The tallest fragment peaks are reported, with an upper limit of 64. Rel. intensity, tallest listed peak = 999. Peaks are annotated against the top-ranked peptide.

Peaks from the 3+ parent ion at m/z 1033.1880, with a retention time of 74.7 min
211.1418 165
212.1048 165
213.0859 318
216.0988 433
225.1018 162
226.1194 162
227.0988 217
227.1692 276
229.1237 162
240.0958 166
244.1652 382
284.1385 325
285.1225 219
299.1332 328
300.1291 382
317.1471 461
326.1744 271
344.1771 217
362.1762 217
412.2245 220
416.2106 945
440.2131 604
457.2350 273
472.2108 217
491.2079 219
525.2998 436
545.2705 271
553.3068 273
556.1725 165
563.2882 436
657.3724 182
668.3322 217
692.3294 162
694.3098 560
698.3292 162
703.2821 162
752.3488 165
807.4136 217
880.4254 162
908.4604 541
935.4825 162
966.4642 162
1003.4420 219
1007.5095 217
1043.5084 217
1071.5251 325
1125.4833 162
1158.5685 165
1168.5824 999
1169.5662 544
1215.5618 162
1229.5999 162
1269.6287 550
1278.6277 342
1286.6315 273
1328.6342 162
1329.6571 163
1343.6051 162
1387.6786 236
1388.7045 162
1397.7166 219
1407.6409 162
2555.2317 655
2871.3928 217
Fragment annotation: {"416.21": "y(4)", "563.29": "y(5) +F", "807.41": "y(7) +IM", "908.46": "y(8) +T", "1071.53": "y(9) +Y", "1168.58": "y(10) +P", "1269.63": "y(11) +T", "1397.72": "y(12) +K", "1229.60": "y(21)^2", "2555.23": "y(22) +P", "1328.63": "y(23)^2 +T", "2871.39": "y(25) +SQ", "545.27": "y(5)-H2O", "935.48": "y(16)-H2O^2", "525.30": "b(5)-H2O", "317.15": "SQT internal", "326.17": "PDL internal", "362.18": "FVD internal", "440.21": "PDLN internal", "668.33": "PDLNLD internal"}
Plausible peptides:
1. LLSQTPDLNLDEFVDKTPYTIMFGPDK, firm
Modifications: none | Molecular formula: C141H217N31O45S | Matched intensity: 44% | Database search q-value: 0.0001 | Measured neutral mass: 3096.542 Da

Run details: Sample source (organism): Oncorhynchus mykiss. Experimental condition: material: posterior intestinal mucosa; treatment: Yersinia ruckeri biotype 1 (CSF007-82) bath exposure; time: 3 days post exposure; extract: FASP tryptic digest. Enzyme used for proteolysis: trypsin. Instrument = TripleTOF 5600.